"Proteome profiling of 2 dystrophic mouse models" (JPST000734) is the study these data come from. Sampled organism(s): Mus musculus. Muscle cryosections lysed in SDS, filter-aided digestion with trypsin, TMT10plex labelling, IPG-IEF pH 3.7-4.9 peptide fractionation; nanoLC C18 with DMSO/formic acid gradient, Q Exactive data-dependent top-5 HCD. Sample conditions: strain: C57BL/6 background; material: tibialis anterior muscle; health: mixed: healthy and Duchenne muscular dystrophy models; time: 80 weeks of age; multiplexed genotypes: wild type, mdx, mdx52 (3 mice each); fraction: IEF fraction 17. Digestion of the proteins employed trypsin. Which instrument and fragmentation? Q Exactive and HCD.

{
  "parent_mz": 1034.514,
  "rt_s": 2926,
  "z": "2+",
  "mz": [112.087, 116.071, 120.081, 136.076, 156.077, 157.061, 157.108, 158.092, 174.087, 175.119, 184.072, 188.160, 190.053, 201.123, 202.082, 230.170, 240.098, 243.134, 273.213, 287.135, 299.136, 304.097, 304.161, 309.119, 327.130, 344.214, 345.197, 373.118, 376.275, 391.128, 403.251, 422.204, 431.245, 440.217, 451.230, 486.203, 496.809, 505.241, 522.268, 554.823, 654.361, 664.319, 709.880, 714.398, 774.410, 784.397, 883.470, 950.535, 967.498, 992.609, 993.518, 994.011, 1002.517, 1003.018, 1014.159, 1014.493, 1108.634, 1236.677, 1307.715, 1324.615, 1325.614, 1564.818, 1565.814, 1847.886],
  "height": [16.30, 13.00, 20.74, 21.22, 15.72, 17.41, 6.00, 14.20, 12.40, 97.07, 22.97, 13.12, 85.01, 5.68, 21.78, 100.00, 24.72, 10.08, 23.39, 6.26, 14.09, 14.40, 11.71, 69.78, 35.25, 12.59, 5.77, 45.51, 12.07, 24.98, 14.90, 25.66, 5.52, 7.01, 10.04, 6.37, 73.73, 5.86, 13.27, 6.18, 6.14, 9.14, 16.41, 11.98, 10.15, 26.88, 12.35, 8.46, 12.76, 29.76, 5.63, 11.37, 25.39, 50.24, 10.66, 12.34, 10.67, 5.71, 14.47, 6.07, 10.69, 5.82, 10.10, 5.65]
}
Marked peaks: 175.12 y1 +R, 304.16 y2 +E, 451.23 y3 +F, 522.27 y4 +A, 992.61 y6 +LK(tmt), 1236.68 y8 +ED, 1307.72 y9 +A, 654.36 y9(2+), 1564.82 y11 +EQ, 190.05 b1 +(ac)-M(ox), 304.10 b2 +N, 391.13 b3 +S, 157.11 y1-H2O, 158.09 y1-NH3, 287.14 y2-NH3, 505.24 y4-NH3, 709.88 y10-NH3(2+), 240.10 b2-CH4SO, 327.13 b3-CH4SO, 373.12 b3-H2O, 440.22 b4-CH4SO, 486.20 b4-H2O, 1002.52 parent-CH4SO(2+), 112.09 immonium R-NH3, 120.08 immonium F, 230.17 cleaved tag, 1003.02 parent-CH4SO(2+)+i, 1565.81 y11+i
Possible identities: {"(ac)-M(ox)NSLEQAEDLK(tmt)AFER": "almost certain"}
Modifications: acetylation on the N-terminus, oxidation on M1 and a TMT 6/10/11-plex tag on K11; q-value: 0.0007